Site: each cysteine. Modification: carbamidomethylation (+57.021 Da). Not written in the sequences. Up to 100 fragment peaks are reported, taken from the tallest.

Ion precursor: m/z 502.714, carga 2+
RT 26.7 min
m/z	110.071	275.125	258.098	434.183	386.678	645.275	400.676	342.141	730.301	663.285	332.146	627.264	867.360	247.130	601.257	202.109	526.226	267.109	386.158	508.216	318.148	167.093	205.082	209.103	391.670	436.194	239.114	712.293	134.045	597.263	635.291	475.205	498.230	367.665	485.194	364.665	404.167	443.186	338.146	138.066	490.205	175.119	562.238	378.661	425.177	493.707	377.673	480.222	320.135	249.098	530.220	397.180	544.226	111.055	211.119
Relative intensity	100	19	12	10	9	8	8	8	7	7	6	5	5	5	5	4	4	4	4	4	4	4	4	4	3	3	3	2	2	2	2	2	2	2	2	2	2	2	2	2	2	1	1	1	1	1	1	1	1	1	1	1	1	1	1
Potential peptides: {"HHEASTHAD": "99%"}
Molecular formula: C40H57N15O16 | Monoisotopic mass: 1003.4108 Da | Explained intensity: 78% | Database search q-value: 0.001 | Protein: Filaggrin (FLG, P20930) | Measured neutral mass: 1003.413 Da | Cleavage: one end was not made by the enzyme | Residues the ladder does not order: none
Annotation: 110.07 -> imm. H | 275.13 -> b2 | 434.18 -> y8++ | 645.28 -> b6-H2O | 400.68 -> b7++ | 342.14 -> y3 | 730.30 -> y7 | 663.29 -> b6 | 332.15 -> b6++ | 867.36 -> y8 | 247.13 -> a2 | 601.26 -> y6 | 267.11 -> int. HE | 386.16 -> b3-H2O | 205.08 -> y2 | 209.10 -> int. HA | 391.67 -> b7-H2O++ | 436.19 -> b8++ | 239.11 -> int. TH | 712.29 -> y7-H2O | 134.05 -> y1 | 635.29 -> a6 | 475.21 -> b4 | 404.17 -> b3 | 443.19 -> y4 | 338.15 -> int. HEA | 562.24 -> b5 | 425.18 -> y4-H2O | 493.71 -> parent-H2O++ | 320.14 -> int. HEA-H2O | 249.10 -> int. HE-H2O | 530.22 -> y5 | 544.23 -> b5-H2O | 211.12 -> int. TH-CO

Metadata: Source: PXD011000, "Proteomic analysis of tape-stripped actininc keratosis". Sample from Homo sapiens. The sample: material: skin stratum corneum (tape strip); clinical group: actinic keratosis lesion. Enzyme used for proteolysis: trypsin. MS/MS on Q Exactive, fragmentation by HCD.